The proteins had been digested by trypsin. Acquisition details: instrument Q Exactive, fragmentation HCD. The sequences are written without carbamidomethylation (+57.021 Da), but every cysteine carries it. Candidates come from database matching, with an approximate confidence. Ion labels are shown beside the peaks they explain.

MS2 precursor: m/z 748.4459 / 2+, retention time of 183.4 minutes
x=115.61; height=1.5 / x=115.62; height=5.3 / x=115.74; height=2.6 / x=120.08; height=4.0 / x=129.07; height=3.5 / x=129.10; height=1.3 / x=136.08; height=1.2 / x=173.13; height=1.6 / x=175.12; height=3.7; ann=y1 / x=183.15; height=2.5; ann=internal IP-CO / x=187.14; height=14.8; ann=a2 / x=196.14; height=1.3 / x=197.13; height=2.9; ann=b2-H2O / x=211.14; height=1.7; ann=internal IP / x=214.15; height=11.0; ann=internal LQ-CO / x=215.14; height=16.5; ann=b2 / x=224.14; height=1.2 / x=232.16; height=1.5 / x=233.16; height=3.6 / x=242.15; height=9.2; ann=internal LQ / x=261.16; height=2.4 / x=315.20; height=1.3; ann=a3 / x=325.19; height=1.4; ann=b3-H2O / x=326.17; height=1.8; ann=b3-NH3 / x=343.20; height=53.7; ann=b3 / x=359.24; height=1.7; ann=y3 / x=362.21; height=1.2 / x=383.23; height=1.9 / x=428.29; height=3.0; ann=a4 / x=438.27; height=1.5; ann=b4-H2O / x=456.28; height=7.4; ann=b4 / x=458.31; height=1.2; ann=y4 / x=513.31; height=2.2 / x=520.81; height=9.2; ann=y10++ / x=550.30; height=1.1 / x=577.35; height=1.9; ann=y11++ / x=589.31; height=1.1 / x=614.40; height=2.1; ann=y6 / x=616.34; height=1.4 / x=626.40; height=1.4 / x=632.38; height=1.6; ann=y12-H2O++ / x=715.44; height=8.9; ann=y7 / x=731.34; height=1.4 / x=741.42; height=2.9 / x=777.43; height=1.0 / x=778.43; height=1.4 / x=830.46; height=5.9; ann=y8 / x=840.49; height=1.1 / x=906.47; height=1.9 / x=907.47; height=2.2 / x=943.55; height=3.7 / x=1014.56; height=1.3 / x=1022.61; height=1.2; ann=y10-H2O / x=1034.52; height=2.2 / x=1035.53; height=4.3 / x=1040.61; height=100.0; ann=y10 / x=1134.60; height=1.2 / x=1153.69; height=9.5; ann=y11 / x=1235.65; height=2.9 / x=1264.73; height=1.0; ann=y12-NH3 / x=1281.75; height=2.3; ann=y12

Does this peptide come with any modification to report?
Modifications to report: none.

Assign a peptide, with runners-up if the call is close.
{"TLQIPIDTGVVALR": 0.99}